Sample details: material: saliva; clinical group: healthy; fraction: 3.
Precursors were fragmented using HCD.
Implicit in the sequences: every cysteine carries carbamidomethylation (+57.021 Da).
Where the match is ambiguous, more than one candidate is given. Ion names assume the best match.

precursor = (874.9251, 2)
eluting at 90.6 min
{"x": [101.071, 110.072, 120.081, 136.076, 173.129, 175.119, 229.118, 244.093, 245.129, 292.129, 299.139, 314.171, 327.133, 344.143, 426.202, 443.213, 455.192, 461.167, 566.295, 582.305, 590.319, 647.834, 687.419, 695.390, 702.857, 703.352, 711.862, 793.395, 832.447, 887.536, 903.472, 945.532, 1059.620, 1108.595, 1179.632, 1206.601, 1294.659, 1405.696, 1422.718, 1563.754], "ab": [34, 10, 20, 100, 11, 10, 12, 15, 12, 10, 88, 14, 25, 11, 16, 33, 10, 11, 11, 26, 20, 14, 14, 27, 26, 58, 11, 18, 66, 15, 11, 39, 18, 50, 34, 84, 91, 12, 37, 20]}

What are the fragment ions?
101.071 Q immonium, 110.072 H immonium, 120.081 F immonium, 136.076 Y immonium, 244.093 int QN[Deamidated], 245.129 int PF, 292.129 int YQ, 299.139 a2, 327.133 b2, 426.202 y3, 455.192 b3, 582.305 y4, 590.319 y9++, 647.834 y10++, 695.390 y5, 703.352 y11-NH3++, 711.862 y11++, 793.395 y12++, 832.447 y6, 945.532 y7, 1108.595 y8, 1179.632 y9, 1294.659 y10, 1405.696 y11-NH3, 1422.718 y11

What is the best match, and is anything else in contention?
YYQN[Deamidated]AYLHLRPFY (0.99)

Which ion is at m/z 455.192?
m/z 455.192, ion b3, the first 3 residues (YYQ), charge 1+.